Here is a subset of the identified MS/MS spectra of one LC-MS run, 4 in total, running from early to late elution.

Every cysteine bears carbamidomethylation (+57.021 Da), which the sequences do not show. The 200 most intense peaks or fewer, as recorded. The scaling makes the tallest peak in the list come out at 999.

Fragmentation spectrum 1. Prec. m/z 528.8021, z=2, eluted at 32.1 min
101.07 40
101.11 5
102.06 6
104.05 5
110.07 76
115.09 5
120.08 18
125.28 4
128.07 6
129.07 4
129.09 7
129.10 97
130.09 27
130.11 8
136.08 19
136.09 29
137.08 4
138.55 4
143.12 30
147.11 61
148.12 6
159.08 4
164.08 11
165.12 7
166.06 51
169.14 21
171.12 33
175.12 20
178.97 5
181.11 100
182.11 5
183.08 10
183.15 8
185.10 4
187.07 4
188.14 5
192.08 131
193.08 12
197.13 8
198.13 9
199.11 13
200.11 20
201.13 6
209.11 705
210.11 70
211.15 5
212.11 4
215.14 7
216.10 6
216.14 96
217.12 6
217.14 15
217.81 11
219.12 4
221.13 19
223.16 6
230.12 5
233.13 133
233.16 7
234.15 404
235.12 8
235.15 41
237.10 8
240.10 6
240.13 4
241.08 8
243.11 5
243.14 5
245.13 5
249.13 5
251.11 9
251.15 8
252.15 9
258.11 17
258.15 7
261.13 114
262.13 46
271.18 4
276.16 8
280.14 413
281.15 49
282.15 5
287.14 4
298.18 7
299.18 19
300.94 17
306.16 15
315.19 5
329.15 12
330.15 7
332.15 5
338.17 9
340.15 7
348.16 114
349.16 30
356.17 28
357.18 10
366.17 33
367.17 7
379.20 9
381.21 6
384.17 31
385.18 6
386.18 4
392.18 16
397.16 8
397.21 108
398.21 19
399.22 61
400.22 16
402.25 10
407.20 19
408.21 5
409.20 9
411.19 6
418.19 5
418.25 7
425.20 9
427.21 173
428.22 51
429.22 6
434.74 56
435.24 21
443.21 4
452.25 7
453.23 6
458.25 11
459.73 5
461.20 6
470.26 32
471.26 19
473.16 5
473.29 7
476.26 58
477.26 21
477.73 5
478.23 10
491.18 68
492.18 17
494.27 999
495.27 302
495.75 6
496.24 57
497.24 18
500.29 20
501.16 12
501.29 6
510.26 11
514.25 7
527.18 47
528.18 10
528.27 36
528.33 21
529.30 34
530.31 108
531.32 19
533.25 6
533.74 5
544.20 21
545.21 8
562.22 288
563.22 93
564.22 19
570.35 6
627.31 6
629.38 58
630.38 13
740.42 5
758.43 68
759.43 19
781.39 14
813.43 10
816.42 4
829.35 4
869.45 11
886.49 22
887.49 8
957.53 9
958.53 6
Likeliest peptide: VAQEVGANLR (90%)
Intensity explained: 7%
Assigned peaks: 101.07 imm(Q) | 102.06 imm(E) | 143.12 a2 | 171.12 b2 | 175.12 y1 | 271.18 a3 | 299.18 b3 | 315.19 y6^2 | 402.25 y3 | 411.19 b4-NH3 | 434.74 y8-H2O^2 | 435.24 y8-H2O^2 M+1 | 470.26 y9-H2O^2 | 473.29 y4 | 510.26 b5-NH3 | 629.38 y6 | 630.38 y6 M+1 | 740.42 y7-H2O | 758.43 y7 | 759.43 y7 M+1 | 886.49 y8 | 887.49 y8 M+1 | 957.53 y9 | 958.53 y9 M+1

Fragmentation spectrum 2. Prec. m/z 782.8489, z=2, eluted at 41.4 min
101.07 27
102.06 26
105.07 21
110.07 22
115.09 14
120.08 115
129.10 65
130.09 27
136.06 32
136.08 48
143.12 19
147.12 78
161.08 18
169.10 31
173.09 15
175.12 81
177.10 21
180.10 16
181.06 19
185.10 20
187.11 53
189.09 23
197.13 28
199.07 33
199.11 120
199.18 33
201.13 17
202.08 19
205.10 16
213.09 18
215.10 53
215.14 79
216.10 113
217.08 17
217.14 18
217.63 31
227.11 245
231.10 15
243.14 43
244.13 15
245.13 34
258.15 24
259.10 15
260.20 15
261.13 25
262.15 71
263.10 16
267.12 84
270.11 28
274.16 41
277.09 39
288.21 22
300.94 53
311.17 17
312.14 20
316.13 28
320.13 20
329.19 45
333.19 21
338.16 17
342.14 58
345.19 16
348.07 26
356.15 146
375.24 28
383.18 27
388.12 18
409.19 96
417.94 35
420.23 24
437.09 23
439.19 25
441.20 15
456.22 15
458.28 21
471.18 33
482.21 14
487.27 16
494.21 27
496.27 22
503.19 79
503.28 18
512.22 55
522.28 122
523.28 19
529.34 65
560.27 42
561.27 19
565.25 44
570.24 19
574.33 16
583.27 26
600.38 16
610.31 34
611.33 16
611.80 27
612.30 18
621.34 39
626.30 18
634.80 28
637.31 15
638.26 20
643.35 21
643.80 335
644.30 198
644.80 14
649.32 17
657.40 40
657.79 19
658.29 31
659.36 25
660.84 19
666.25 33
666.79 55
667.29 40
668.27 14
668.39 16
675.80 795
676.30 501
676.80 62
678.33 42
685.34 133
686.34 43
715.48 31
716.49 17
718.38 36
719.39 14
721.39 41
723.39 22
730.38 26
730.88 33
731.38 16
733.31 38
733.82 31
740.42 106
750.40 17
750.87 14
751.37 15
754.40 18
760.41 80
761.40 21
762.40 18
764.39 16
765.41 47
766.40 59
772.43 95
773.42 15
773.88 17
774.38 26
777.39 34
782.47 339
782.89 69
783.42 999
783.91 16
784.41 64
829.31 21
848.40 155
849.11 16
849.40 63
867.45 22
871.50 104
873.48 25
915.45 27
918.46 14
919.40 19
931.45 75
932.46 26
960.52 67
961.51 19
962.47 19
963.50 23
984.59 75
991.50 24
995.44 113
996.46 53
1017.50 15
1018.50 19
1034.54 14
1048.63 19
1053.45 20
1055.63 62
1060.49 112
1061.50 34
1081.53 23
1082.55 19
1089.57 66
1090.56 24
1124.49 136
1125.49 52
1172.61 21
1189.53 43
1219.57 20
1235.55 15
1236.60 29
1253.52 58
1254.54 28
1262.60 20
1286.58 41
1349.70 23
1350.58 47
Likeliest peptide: VDPEEM[Oxidation]YYLM[Oxidation]SR (99%)
Intensity explained: 40%
Assigned peaks: 102.06 imm(E) | 136.08 imm(Y) | 175.12 y1 | 187.11 a2 | 215.10 b2 | 245.13 y2-NH3 | 262.15 y2 | 342.14 int DPE | 356.15 int PEE | 409.19 y3 | 441.20 b4 | 458.28 y4-CH4SO | 471.18 int DPEE | 503.19 int PEEM[Oxidation] | 522.28 y4 | 523.28 y4 M+1 | 570.24 b5 | 621.34 y5-CH4SO | 643.80 y10-CH4SO^2 | 644.30 y10-CH4SO^2 M+1 | 644.80 y10-CH4SO^2 M+2 | 666.25 int PEEM[Oxidation]Y | 666.79 y10-H2O^2 | 675.80 y10^2 | 676.30 y10^2 M+1 | 676.80 y10^2 M+2 | 685.34 y5 | 733.31 y11^2 | 733.82 y11^2 M+1 | 784.41 y6-CH4SO | 848.40 y6 | 849.40 y6 M+1 | 931.45 y7-CH4SO | 932.46 y7-CH4SO M+1 | 995.44 y7 | 1060.49 y8-CH4SO | 1061.50 y8-CH4SO M+1 | 1124.49 y8 | 1125.49 y8 M+1 | 1189.53 y9-CH4SO | 1253.52 y9 | 1254.54 y9 M+1 | 1286.58 y10-CH4SO | 1350.58 y10

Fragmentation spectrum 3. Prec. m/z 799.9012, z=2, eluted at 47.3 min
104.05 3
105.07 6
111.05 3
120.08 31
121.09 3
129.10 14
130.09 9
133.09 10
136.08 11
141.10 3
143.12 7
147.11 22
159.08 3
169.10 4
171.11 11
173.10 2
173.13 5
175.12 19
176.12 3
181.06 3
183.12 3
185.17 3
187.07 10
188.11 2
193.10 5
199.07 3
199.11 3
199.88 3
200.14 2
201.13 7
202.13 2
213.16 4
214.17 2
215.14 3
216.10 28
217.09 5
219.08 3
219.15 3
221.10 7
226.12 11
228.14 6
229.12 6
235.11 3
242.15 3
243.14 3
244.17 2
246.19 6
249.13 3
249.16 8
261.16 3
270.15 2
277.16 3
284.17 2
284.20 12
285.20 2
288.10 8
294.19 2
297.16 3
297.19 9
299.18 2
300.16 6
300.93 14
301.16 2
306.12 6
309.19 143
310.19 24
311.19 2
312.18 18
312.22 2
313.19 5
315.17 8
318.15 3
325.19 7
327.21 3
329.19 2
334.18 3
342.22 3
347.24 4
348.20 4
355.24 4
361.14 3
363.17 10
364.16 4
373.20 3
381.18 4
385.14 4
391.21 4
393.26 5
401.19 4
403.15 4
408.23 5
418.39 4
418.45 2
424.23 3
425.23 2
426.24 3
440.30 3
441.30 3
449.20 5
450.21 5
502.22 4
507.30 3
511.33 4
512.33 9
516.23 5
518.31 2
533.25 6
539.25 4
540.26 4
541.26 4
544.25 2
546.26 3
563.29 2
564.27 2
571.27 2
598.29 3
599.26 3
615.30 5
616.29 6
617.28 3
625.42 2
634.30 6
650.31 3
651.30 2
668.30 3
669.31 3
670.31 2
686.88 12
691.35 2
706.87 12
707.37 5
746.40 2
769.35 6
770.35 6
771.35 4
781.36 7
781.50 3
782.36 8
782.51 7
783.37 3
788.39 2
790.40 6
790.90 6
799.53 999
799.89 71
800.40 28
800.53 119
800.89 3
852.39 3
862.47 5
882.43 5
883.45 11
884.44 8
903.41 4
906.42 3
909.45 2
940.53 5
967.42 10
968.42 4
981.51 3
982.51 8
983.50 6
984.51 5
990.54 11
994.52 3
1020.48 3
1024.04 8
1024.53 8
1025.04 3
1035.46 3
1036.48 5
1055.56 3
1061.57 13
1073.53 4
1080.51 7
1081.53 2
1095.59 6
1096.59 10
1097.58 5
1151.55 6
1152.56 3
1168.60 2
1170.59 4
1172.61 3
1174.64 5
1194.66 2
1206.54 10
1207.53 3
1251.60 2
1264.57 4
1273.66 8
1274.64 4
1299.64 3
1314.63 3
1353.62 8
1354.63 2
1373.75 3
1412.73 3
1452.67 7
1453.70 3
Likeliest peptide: GEIEDDYRIDFVK (99%)
Intensity explained: 8%
Assigned peaks: 120.08 imm(F) | 121.09 imm(F) M+1 | 129.10 y1-H2O | 130.09 y1-NH3 | 136.08 imm(Y) | 147.11 y1 | 159.08 a2 | 187.07 b2 | 246.19 y2 | 300.16 b3 | 301.16 b3 M+1 | 393.26 y3 | 546.26 b9^2 | 668.30 b11-H2O^2 | 706.87 y11^2 | 707.37 y11^2 M+1 | 940.53 y7 | 1055.56 y8 | 1170.59 y9 | 1206.54 b10 | 1299.64 y10 | 1353.62 b11 | 1354.63 b11 M+1 | 1412.73 y11 | 1452.67 b12
Likely co-fragmented peptide: VGAPTIAGATVEGTVEK (2+, m/z 800.45): 228.14 b3 | 325.19 b4 | 426.24 b5 | 862.47 y8 | 1061.57 y11 | 1174.64 y12

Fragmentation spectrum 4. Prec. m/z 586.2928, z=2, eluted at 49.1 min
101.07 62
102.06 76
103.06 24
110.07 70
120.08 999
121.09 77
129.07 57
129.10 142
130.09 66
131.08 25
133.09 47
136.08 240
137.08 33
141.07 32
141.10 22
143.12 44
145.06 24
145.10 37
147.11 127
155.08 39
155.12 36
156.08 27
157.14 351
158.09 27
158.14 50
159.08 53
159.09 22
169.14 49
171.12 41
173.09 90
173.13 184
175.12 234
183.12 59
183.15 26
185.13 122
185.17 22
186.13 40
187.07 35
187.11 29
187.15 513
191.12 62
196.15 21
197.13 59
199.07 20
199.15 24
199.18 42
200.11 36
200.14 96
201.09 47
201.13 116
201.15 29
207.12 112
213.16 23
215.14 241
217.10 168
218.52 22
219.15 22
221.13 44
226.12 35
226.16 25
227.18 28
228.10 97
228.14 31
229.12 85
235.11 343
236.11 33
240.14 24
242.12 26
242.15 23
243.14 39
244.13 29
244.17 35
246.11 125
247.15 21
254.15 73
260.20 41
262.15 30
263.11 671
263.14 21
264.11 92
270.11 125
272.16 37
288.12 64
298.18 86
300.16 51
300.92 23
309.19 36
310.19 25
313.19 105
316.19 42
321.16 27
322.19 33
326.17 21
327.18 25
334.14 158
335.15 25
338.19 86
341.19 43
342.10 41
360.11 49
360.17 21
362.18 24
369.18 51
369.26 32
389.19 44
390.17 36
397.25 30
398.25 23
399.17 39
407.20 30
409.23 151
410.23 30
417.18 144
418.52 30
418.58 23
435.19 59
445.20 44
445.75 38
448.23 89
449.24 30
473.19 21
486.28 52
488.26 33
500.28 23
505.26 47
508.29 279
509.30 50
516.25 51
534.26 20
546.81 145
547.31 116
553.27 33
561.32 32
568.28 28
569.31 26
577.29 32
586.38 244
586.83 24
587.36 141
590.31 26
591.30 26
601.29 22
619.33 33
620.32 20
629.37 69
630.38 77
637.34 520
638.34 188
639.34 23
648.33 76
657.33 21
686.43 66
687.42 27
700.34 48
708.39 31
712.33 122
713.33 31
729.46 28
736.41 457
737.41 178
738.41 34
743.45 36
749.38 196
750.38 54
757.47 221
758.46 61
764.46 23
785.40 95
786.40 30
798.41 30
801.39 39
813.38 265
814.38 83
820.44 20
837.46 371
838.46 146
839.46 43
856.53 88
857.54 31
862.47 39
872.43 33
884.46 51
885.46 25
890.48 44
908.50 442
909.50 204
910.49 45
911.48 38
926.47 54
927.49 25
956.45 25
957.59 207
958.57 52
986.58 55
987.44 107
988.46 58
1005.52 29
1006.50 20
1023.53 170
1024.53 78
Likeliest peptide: SGTITGM[Oxidation]WFR (90%)
Intensity explained: 16%
Assigned peaks: 120.08 imm(F) | 121.09 imm(F) M+1 | 145.06 b2 | 158.09 y1-NH3 | 159.09 imm(W) | 175.12 y1 | 228.10 b3-H2O | 246.11 b3 | 322.19 y2 | 341.19 b4-H2O | 407.20 y6^2 | 505.26 y8-H2O^2 | 534.26 y9-NH3^2 | 577.29 precursor-H2O^2 | 648.33 y5-CH4SO | 712.33 y5 | 713.33 y5 M+1 | 749.38 y6-CH4SO | 750.38 y6-CH4SO M+1 | 813.38 y6 | 814.38 y6 M+1 | 862.47 y7-CH4SO | 926.47 y7
Likely co-fragmented peptide: FDATVEVAYR (2+, m/z 585.80): 263.11 b2 | 334.14 b3 | 338.19 y2 | 409.23 y3 | 435.19 b4 | 508.29 y4 | 637.34 y5 | 736.41 y6 | 837.46 y7 | 908.50 y8 | 1023.53 y9

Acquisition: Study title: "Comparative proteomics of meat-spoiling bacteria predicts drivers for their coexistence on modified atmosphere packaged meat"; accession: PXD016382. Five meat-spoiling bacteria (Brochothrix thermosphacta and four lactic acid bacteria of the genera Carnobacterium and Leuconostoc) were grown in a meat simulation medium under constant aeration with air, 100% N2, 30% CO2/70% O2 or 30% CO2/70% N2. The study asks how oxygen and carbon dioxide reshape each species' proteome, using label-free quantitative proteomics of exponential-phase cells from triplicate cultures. Recorded for this sample: material: bacterial cells; medium: meat simulation medium; time: exponential growth phase. Proteins were cut into peptides with trypsin. The instrument in this experiment was Q Exactive HF-X; ions were fragmented by HCD.